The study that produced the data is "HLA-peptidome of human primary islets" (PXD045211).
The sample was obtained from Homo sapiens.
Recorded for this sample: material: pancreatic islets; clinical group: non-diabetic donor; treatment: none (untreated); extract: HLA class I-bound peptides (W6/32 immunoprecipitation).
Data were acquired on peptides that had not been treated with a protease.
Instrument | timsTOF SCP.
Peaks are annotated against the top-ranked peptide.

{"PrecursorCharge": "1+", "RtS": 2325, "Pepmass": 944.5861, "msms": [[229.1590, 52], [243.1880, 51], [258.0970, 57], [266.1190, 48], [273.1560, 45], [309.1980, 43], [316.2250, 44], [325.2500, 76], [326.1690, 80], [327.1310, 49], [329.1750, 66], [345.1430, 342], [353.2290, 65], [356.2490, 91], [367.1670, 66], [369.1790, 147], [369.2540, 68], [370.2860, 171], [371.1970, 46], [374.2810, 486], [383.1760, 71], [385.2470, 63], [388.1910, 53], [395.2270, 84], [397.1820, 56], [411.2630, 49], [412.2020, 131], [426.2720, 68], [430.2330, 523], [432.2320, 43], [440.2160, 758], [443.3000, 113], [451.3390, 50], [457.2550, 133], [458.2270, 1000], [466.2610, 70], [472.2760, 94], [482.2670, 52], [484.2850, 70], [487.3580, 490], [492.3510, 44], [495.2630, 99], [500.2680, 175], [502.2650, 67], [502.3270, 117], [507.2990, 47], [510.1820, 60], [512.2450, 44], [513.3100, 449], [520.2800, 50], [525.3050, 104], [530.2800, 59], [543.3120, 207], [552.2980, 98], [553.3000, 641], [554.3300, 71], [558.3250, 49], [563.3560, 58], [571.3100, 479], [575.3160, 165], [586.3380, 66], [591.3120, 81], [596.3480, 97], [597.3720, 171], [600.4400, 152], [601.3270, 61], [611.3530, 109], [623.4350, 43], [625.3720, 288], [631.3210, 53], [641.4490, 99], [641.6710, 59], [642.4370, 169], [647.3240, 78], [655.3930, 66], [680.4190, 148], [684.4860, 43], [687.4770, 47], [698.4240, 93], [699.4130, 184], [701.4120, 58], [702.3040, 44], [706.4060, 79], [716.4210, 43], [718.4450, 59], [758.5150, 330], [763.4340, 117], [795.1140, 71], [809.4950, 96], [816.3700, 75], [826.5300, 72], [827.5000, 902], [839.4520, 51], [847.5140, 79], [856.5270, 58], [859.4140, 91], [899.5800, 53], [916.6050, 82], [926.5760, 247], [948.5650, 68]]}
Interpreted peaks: 374.28 is y3; 487.36 is y4; 600.44 is y5; 687.48 is y6; 758.52 is y7; 345.14 is b4; 458.23 is b5; 571.31 is b6; 699.41 is b7; 827.50 is b8; 856.53 is y8-17; 327.13 is b4-18; 440.22 is b5-18; 553.30 is b6-18; 809.50 is b8-18; 430.23 is a5; 543.31 is a6; 926.58 is p-18; 370.29 is int. LKK; 385.25 is int. ASLL
Leading candidate: ADASLLKKV (confidence 99%)
Modified residues: none; Precursor error: +9.1 ppm; Share of listed intensity explained: 52%; Bonds covered: 7 of 8; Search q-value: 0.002; From protein: Ataxin-10 (ATXN10, Q9UBB4)